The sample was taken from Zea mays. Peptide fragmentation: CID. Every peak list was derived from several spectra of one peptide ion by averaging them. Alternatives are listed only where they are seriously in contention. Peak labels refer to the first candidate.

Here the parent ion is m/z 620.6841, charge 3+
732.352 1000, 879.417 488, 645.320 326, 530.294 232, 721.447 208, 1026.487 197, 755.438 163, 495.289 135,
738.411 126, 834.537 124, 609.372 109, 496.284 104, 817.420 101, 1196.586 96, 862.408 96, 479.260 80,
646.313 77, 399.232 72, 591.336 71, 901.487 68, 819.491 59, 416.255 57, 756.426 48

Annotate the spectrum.
416.255 y3, 530.294 y4, 645.320 y5, 732.352 y6, 879.417 y7, 1026.487 y8, 1196.586 y10, 817.420 y14 2+, 721.447 b7, 834.537 b8, 399.232 y3-NH3, 495.289 internal PLNLG, 646.313 y5 isotope

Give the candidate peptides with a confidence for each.
- LLPLNLGLFFSDNQLR (99%)

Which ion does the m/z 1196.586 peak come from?
m/z 1196.586 is labelled y10, which refers to the last 10 residues (GLFFSDNQLR), charge 1+.

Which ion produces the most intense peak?
The signal at m/z 732.352 is annotated y6: the last 6 residues (SDNQLR), charge 1+.

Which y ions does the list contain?
y3, y4, y5, y6, y7, y8, y10 and y14.